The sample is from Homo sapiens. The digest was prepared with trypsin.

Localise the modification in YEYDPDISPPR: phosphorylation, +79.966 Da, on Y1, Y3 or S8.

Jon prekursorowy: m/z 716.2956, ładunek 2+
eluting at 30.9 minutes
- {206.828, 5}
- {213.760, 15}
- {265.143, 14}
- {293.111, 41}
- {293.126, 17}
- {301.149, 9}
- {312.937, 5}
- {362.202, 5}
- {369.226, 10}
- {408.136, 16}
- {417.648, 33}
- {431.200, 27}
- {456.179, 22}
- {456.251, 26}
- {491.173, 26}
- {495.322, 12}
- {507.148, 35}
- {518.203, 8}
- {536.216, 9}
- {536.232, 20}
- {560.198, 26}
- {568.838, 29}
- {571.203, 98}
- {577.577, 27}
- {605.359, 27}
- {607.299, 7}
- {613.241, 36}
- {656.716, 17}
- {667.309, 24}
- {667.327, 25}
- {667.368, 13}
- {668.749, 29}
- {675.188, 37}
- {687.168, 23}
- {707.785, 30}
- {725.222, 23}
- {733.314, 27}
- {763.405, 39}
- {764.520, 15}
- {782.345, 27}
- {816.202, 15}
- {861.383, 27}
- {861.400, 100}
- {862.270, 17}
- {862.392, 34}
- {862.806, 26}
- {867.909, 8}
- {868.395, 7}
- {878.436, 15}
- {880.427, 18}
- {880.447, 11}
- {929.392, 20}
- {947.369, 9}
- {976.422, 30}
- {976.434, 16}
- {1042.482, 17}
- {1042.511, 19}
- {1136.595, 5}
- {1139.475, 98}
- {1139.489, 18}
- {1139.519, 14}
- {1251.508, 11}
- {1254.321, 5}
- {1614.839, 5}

Localization to S8 is in line with y7++ at 431.200, b4 at 571.203 and y8 at 976.422; localization to Y3 is not. A modification at S8 accounts for b2 at 293.111, b4 at 571.203 and y9 at 1139.475, whereas one at Y1 does not. The site is S8, and the peptide is written YEYDPDIS[Phospho]PPR.

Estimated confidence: 0.99
Ions assigned:
  571.203 b4
  1139.475 y9
  293.111 b2
  763.405 y7-H3PO4
  976.422 y8
  707.785 parent-NH3++
  431.200 y7++
  861.383 y7
  491.173 int(YDPD)
  667.309 parent-H3PO4++
  456.179 b3
  878.436 y8-H3PO4
  1251.508 y10-NH3
  369.226 y3
  536.216 y4
  518.203 y4-H2O